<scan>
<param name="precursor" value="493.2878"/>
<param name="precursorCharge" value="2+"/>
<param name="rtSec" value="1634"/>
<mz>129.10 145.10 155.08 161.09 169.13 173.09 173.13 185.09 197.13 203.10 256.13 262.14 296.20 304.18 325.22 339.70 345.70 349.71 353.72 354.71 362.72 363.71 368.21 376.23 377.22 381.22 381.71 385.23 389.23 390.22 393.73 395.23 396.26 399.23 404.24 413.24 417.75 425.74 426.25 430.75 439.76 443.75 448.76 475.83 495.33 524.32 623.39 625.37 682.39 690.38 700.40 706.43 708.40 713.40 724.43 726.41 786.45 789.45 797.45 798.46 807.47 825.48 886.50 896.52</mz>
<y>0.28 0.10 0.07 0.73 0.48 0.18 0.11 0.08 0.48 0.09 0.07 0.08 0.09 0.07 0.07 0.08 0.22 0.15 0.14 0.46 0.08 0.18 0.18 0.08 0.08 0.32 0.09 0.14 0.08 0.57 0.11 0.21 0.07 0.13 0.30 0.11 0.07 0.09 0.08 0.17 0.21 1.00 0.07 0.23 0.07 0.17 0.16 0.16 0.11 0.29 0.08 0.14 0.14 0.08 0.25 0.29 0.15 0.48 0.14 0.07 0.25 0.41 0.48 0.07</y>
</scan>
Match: VPVKAQTTAA (99%)
PTMs: none | Calculated mass: 984.5604 Da | Error: +0.7 ppm | Share of listed intensity explained: 58% | Neutral mass: 984.561 Da | Order taken from the database: K4-A5
Ions assigned: 443.75 -> y9++, 161.09 -> y2, 169.13 -> a2, 197.13 -> b2, 789.45 -> y8, 886.50 -> y9, 825.48 -> b8, 404.24 -> b8-H2O++, 690.38 -> y7, 724.43 -> b7, 807.47 -> b8-H2O, 439.76 -> b9-H2O++, 173.09 -> internal TA, 524.32 -> internal PVKAQ, 625.37 -> internal PVKAQT, 623.39 -> b6, 353.72 -> b7-H2O++, 706.43 -> b7-H2O, 413.24 -> b8++, 145.10 -> internal TA-CO, 296.20 -> b3, 203.10 -> internal TT, 262.14 -> y3, 362.72 -> b7++, 185.09 -> internal TT-H2O, 896.52 -> b9, 396.26 -> internal PVKA, 325.22 -> internal PVK, 448.76 -> b9++, 155.08 -> internal TA-H2O, 495.33 -> b5

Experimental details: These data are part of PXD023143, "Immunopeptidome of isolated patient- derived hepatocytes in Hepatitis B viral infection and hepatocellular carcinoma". Sample organism: Homo sapiens. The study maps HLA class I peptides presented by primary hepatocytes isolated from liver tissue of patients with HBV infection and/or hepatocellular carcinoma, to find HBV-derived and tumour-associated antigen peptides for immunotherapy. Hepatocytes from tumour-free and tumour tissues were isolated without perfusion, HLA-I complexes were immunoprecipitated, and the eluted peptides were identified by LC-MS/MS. Sample details: extract: HLA-I bound peptides (immunoprecipitation). Peptides analyzed as is, no protease digest. Spectra from Orbitrap Fusion Lumos, fragmentation method HCD.